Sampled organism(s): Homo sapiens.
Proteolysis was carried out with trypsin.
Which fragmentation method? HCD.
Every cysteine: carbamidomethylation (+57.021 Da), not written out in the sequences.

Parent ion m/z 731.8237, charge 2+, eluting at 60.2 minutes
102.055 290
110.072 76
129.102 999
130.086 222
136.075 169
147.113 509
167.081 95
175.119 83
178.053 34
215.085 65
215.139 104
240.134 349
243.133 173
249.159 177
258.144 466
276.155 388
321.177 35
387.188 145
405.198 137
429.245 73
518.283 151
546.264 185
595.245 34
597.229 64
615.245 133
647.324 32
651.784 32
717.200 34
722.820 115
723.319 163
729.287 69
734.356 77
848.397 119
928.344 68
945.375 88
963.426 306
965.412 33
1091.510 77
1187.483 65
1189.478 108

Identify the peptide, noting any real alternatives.
* [Gln->pyro-Glu]-QMEKDNSELEEK (confident)

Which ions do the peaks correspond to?
y1 147.113
y2 276.155
y3 405.198
y4 518.283
y5 647.324
y6 734.356
y7 848.397
y8 963.426
y9++ 546.264
b5 615.245
b6 729.287
b10 1187.483
y1-H2O 129.102
y1-NH3 130.086
y2-H2O 258.144
y3-H2O 387.188
b5-H2O 597.229
a2 215.085
precursor-H2O++ 722.820
int EL-CO 215.139
int EL 243.133
Imm-E 102.055
precursor-H2O++ isotope 723.319

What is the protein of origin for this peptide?
DNA repair protein RAD50 (RAD50, Q92878), residues 281 to 292.

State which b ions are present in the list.
b5, b6 and b10.